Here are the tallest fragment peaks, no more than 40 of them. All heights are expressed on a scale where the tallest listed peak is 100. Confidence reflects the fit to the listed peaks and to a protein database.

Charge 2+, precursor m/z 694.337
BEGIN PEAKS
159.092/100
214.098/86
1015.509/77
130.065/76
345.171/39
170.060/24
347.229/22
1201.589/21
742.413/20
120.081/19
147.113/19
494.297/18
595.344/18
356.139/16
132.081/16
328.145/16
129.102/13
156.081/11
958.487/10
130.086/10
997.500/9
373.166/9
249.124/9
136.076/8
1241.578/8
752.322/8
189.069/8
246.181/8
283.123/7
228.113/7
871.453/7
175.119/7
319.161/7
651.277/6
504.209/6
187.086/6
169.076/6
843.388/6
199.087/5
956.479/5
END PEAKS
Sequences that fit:
1) WWGSEFTFTVK [99%]
Elemental formula: C69H90N14O17
Theoretical neutral mass: 1386.6608 Da
Explained intensity: 55%
Bond coverage: 10 of 10
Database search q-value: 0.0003
Precursor neutral mass: 1386.659 Da
Fragment matches:
- y1, 147.113
- y2, 246.181
- y3, 347.229
- y4, 494.297
- y5, 595.344
- y6, 742.413
- y7, 871.453
- y8, 958.487
- y9, 1015.509
- y10, 1201.589
- b2, 373.166
- y1-H2O, 129.102
- y1-NH3, 130.086
- y9-H2O, 997.500
- a2, 345.171
- internal-FT, 249.124
- imm. F, 120.081
- imm. W, 159.092

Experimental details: For digestion, trypsin was used. Note that the data were acquired on Orbitrap Exploris 480 with HCD fragmentation.